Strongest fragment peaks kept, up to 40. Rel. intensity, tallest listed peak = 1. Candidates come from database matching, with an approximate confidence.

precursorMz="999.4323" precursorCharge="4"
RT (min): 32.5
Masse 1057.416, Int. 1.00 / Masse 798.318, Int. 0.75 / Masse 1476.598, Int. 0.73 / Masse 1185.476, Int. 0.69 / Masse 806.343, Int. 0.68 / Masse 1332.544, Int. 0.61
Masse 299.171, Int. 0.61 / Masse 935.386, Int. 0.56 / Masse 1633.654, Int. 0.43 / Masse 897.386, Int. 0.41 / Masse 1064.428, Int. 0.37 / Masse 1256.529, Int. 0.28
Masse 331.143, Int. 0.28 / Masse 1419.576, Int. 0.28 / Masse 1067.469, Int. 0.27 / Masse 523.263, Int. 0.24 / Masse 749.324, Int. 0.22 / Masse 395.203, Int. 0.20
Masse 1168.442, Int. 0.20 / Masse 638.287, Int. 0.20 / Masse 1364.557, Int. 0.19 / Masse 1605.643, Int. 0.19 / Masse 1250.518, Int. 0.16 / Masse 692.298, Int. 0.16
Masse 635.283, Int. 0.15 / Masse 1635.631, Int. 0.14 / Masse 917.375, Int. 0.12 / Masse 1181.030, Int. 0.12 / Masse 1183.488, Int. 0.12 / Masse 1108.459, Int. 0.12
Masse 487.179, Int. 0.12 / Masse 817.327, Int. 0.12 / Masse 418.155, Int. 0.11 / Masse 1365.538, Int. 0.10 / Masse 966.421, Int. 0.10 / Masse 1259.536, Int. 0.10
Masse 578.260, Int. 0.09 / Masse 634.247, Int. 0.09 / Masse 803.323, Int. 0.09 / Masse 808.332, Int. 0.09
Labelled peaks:
y10: 806.343
b3: 299.171
y11: 935.386
y17: 1633.654
y12: 1064.428
QAM internal: 331.143
y9: 749.324
y14: 1364.557
y13: 1250.518
y8: 692.298
y7: 635.283
y11-H2O: 917.375
b20++: 1181.030
y31+++: 1108.459
y17++: 817.327
y6: 578.260
y17-H2O++: 808.332
ID: VQAMQISSEKEEDDNEKRQDPGDNWEEGGGGGGGMEK selected as M+1
Certainty: fairly confident, 90%
Chemical formula: C160H249N49O67S2; Calculated mass: 3992.7025 Da; Matched intensity: 39%; Protein's organism: Homo sapiens

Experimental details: Sample organism: Homo sapiens. Conditions of this sample: clinical group: rheumatoid arthritis; material: CD4+ T cells; method: LC-MS/MS Q Exactive. Proteins were cut into peptides with trypsin. Fragment ions were generated by HCD.